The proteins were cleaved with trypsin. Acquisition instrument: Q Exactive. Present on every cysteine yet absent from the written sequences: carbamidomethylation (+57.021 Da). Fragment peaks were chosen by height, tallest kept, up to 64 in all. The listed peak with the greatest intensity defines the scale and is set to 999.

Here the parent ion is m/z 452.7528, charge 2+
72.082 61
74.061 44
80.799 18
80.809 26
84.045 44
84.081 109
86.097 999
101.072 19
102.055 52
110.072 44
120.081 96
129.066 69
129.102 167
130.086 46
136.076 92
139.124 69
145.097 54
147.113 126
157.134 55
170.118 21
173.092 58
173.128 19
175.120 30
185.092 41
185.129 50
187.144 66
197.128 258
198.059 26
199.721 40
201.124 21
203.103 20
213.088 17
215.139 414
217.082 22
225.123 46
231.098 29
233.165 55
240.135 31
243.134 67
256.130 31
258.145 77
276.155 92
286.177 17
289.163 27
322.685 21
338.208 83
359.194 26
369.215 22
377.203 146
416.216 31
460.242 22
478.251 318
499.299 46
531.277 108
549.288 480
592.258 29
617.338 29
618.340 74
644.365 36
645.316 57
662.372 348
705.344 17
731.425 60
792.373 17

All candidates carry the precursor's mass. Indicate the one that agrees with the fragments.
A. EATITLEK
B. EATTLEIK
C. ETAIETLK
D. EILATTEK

Option D.

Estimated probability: 99%
Ions assigned: y1+ (147.113); y2+ (276.155); y3+ (377.203); y4+ (478.251); y5+ (549.288); y6+ (662.372); b2+ (243.134); y1-H2O+ (129.102); y1-NH3+ (130.086); y2-H2O+ (258.145); y3-H2O+ (359.194); y4-H2O+ (460.242); y5-H2O+ (531.277); y6-H2O+ (644.365); y6-H2O++ (322.685); b2-H2O+ (225.123); b3-H2O+ (338.208); a1+ (102.055); a2+ (215.139); internal-AT-CO (145.097); internal-LA-CO (157.134); internal-AT (173.092); internal-TT-H2O (185.092); internal-LA (185.129); internal-TT (203.103); internal-TE-H2O (213.088); internal-TE (231.098); internal-LAT (286.177); immonium T (74.061); immonium E-H2O (84.045); immonium K-NH3 (84.081); immonium L/I (86.097)